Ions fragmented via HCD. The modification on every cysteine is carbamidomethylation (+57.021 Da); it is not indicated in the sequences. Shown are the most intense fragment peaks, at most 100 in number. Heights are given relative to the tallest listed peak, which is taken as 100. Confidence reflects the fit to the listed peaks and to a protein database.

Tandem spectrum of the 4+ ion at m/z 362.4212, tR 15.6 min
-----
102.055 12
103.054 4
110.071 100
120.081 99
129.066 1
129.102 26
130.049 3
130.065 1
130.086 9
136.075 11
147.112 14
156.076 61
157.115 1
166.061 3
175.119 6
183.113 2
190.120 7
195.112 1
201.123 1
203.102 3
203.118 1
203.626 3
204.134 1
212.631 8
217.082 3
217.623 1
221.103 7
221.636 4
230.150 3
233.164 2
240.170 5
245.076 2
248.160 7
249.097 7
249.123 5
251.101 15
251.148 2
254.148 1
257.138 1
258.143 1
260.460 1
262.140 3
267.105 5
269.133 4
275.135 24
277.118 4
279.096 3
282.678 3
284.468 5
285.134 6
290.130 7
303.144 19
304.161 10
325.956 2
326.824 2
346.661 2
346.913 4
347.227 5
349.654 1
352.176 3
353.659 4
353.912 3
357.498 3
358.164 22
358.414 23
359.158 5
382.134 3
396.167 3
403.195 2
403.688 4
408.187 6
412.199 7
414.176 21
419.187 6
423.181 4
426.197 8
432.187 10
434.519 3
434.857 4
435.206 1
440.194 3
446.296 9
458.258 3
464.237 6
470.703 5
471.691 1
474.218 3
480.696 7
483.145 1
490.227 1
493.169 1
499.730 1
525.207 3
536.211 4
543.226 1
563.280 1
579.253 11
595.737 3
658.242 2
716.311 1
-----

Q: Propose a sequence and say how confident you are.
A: KKTEDEHFEFH
Confidence: 99%

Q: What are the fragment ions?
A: 110.071 (imm(H)); 120.081 (imm(F)); 156.076 (y1); 129.102 (b2++); 358.414 (p-NH3++++ 13C); 358.164 (p-NH3++++); 414.176 (y3-H2O); 303.144 (y2); 102.055 (imm(E)); 579.253 (y4); 432.187 (y3); 426.197 (b7-NH3++); 290.130 (y4++); 480.696 (y7++); 285.134 (y2-H2O); 240.170 (b2-NH3); 249.123 (int. FE-CO); 277.118 (int. FE); 423.181 (y6++); 536.211 (y8-H2O++); 217.082 (int. ED-CO); 474.218 (int. KTED); 440.194 (y10+++); 230.150 (int. KT); 382.134 (int. DEH); 595.737 (y9++); 245.076 (int. ED); 349.654 (y5-H2O++); 471.691 (y7-H2O++); 716.311 (y5); 499.730 (b8-NH3++)

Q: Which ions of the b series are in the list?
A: b2.

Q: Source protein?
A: Targeting protein for Xklp2 (TPX2, Q9ULW0), residues 448 to 458.

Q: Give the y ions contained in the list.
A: y1, y2, y3, y4, y5, y6, y7, y9 and y10.

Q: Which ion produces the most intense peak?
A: The identity of the m/z 110.071 peak is imm(H): the immonium ion of histidine.